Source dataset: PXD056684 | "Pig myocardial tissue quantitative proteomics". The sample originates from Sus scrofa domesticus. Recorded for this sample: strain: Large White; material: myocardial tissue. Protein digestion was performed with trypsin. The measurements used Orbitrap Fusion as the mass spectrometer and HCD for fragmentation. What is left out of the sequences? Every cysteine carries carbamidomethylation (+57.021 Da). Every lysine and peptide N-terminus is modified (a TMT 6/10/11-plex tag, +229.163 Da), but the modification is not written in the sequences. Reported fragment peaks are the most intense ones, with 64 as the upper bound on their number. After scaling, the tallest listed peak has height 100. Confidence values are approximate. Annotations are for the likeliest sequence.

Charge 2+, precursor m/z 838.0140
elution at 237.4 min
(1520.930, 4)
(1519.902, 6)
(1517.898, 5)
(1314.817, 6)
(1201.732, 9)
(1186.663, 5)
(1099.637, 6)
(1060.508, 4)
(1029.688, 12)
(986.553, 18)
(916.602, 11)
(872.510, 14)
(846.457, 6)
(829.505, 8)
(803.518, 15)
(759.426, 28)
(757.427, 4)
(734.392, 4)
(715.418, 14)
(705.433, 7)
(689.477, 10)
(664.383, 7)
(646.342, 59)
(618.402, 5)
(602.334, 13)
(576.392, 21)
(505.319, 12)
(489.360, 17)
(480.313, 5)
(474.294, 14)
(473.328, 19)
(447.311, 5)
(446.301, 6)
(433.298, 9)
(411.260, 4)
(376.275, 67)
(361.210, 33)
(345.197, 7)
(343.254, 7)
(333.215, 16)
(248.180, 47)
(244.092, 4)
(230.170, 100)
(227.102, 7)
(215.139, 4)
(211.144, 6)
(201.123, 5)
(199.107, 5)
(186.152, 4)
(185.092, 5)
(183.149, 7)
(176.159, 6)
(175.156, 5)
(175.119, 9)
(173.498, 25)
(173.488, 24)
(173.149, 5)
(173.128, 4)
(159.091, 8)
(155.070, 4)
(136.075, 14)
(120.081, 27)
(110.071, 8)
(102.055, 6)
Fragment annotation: 230.170 is whole tag | 376.275 is y1 | 646.342 is b4 | 361.210 is b1 | 759.426 is b5 | 576.392 is y3 | 986.553 is b7 | 489.360 is y2 | 333.215 is a1 | 803.518 is y5 | 474.294 is b2 | 872.510 is b6 | 1029.688 is y7 | 916.602 is y6 | 689.477 is y4 | 1201.732 is y9 | 829.505 is prec-NH3(2+) | 1314.817 is y10 | 1099.637 is b8 | 446.301 is a2 | 1186.663 is b9 | 201.123 is int(LS) | 173.128 is int(LS-CO)
Peptide: MIGDIINLSLK - 99%
Calculated mass: 1674.0156 Da
Mass error: -1.3 ppm
Intensity explained: 56%
Neutral mass: 1674.013 Da